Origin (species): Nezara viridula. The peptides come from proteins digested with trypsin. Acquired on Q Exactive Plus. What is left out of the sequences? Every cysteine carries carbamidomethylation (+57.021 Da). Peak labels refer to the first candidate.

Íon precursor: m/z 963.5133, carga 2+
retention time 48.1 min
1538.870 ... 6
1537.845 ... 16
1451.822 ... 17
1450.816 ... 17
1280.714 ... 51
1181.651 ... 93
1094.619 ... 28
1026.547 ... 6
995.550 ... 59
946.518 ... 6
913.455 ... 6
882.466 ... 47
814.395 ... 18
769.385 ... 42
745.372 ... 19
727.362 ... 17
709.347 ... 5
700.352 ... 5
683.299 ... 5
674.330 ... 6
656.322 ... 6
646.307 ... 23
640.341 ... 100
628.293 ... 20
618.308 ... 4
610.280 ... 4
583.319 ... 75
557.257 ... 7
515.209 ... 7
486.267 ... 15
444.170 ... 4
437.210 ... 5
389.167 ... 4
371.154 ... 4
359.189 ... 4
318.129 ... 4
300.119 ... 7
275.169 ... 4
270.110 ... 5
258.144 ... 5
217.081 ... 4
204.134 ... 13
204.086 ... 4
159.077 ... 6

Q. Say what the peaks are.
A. y2 +GK = 204.134; y3 +A = 275.169; y5 +PN = 486.267; y6 +P = 583.319; y7 +G = 640.341; y8 +E = 769.385; y9 +L = 882.466; y10 +L = 995.550; y11 +V = 1094.619; y12 +S = 1181.651; y13 +V = 1280.714; y15 +GL = 1450.816; y16 +S = 1537.845; b2 +AS = 159.077; b4 +ET = 389.167; b7 +SGL = 646.307; b8 +V = 745.372; y3-17 = 258.144; b3-18 = 270.110; b4-18 = 371.154; b6-18 = 515.209; b7-18 = 628.293; b8-18 = 727.362; b9-18 = 814.395; b10-18 = 913.455; b11-18 = 1026.547; a7 = 618.308; internal-SE = 217.081; internal-SET-18 = 300.119; internal-SET = 318.129; internal-TSGL = 359.189; y15 M+1 = 1451.822

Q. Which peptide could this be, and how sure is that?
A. ASETSGLVSVLLEGPPNAGK
Estimated confidence: very high

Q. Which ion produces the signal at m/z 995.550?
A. At m/z 995.550: y10, corresponding to the last 10 residues (LLEGPPNAGK), charge 1+.

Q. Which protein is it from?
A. Vesicle-fusing ATPase (NEZAVI_LOCUS5913, A0A9P0MH30), residues 529 to 548.